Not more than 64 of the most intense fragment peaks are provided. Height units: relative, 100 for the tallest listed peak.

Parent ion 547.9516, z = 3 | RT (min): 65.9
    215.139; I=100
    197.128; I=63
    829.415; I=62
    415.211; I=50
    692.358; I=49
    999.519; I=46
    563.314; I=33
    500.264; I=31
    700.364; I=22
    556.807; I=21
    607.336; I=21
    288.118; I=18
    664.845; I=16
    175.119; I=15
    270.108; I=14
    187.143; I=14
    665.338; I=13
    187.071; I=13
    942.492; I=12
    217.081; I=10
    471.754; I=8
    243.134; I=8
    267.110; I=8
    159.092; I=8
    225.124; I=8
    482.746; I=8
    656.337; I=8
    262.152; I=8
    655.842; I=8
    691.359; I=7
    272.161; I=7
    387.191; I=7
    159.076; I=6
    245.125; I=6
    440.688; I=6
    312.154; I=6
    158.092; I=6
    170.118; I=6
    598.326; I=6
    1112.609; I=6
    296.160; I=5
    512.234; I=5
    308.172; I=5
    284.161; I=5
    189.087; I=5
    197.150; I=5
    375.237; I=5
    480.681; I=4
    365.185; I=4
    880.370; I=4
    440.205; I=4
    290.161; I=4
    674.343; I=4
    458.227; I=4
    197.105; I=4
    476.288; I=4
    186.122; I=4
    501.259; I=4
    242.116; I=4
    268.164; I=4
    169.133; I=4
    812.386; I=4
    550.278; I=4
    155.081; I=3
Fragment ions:
ion	m/z
y1 +R	175.119
y2 +S	262.152
y3 +I	375.237
y4 +T	476.288
y5 +S	563.314
y6 +E	692.358
y7 +H	829.415
y7++	415.211
y8 +L	942.492
y8++	471.754
y9 +G	999.519
y9++	500.264
y10 +L	1112.609
y10++	556.807
y11++ +T	607.336
y12++ +D	664.845
b2 +EI	243.134
y1-NH3	158.092
y2-NH3	245.125
y6-H2O	674.343
y7-NH3	812.386
y11-H2O++	598.326
y12-H2O++	655.842
y12-NH3++	656.337
y13-H2O++	691.359
b2-H2O	225.124
b3-H2O	296.160
b5-H2O	512.234
a2	215.139
AD-CO internal	159.076
AD internal	187.071
ST internal	189.087
DT internal	217.081
HE internal	267.110
ADT-H2O internal	270.108
TLG internal	272.161
ADT internal	288.118
GLH internal	308.172
DTLG internal	387.191
Sequences that fit:
1. EIADTLGLHESTISR	confident
Explained intensity: 76% | Backbone bonds with an ion: 13 of 14 | Species: Cupriavidus metallidurans

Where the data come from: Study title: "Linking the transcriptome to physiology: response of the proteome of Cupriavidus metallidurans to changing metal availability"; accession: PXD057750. Sample from Cupriavidus metallidurans CH34. Recorded for this sample: medium: Tris-buffered mineral salt medium with sodium gluconate. The digestion used trypsin. Precursors were fragmented using HCD; instrument: Orbitrap Exploris 480.